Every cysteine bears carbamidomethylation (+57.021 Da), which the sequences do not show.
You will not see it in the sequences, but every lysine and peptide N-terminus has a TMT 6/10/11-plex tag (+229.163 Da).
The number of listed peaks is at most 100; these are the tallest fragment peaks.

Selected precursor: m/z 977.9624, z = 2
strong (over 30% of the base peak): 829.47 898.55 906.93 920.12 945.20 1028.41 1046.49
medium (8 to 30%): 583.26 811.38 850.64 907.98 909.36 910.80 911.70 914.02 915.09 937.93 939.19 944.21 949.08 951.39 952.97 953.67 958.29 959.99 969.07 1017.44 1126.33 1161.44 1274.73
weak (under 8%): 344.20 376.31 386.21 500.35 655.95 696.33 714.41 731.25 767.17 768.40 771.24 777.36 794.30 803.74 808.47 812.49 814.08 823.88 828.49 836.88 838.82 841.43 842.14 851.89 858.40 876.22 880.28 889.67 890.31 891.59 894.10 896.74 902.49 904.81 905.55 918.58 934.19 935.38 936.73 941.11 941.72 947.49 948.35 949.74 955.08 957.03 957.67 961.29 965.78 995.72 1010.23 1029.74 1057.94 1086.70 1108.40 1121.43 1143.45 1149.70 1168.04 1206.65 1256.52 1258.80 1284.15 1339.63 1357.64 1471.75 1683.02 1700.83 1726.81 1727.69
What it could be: {"RNT(ph)IDSTSSFSQFR": 0.75, "RNTIDS(ph)TSSFSQFR": 0.10, "RNTIDST(ph)SSFSQFR": 0.05, "RNTIDSTS(ph)SFSQFR": 0.05}
Source protein: CDK5 and ABL1 enzyme substrate 1 (CABLES1, Q8TDN4)
Protein's organism: Homo sapiens
Measured neutral mass: 1953.910 Da
Assignments under the best match:
b1	386.21
b3-H3PO4	583.26
b4-H3PO4	696.33
y6	771.24
b4-NH3	777.36
b4	794.30
b5-H3PO4	811.38
b5-H3PO4 13C	812.49
y7-NH3	841.43
y7	858.40
b6-H3PO4	898.55
b5	909.36
precursor-H2O 2+	969.07
y9	1046.49
b8-H3PO4	1086.70
y10-H2O	1143.45
y10	1161.44
y11-H2O	1256.52
y11	1274.73
y12-H3PO4	1357.64
y13-H3PO4	1471.75

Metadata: Source organism: Homo sapiens. The sample: strain: HEK293T; material: cells; extract: phosphopeptide enrichment (Fe-NTA); fraction: 6. Protein cleavage by trypsin. Mass spectrometer Orbitrap Fusion Lumos, fragmentation CID. The fragment scans are low resolution (about ±0.5 m/z).